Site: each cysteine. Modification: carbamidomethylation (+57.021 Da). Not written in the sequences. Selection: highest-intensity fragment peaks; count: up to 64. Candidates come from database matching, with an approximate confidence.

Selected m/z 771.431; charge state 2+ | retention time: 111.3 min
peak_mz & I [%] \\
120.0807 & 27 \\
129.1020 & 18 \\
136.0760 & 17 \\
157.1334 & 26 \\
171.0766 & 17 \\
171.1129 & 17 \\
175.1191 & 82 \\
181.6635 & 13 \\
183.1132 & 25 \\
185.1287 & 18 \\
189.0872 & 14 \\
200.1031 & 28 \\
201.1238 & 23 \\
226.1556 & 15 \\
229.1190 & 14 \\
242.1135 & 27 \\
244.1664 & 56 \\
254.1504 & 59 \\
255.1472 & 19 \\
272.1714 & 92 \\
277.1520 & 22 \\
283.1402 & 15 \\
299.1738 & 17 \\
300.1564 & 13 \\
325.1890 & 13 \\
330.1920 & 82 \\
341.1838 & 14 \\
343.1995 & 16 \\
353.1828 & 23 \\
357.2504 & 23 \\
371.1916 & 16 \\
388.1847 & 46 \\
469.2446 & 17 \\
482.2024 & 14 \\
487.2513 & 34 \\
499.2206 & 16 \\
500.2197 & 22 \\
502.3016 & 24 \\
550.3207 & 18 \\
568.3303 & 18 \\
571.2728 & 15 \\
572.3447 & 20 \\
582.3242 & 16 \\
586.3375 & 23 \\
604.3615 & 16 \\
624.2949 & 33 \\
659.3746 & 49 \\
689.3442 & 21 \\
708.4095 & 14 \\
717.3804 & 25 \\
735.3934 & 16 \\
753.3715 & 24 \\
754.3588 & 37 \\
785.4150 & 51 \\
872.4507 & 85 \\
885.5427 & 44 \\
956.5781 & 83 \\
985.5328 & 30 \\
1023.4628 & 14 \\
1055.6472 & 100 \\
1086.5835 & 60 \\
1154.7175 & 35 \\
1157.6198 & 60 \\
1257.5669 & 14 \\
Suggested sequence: LSAIATISPADIVDR [99%]
Modifications: none | Molecular formula: C67H116N18O23 | Share of listed intensity explained: 30% | Cleavages seen: 8 of 14 | Protein match: Conserved protein (Rv3909, O05436) | Location: 354-368 | Taxon: Mycobacterium tuberculosis | Order not shown by the fragments: L1-S2, A3-I4, P9-D11, I12-D14
Fragment ions:
175.12 → y1
183.11 → b2-H2O
201.12 → b2
244.17 → a3
254.15 → b3-H2O
300.16 → int. ADI
343.20 → int. SAIA
502.30 → y4
785.42 → y7
872.45 → y8
985.53 → y9
1086.58 → y10
1157.62 → y11

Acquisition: The biological material was derived from Mycobacterium tuberculosis H37Rv. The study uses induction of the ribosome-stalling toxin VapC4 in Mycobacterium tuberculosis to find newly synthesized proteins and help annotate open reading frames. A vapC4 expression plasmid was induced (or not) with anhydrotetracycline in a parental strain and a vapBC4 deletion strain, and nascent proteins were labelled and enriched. Proteolysis was carried out with trypsin. Source instrument: Orbitrap Eclipse.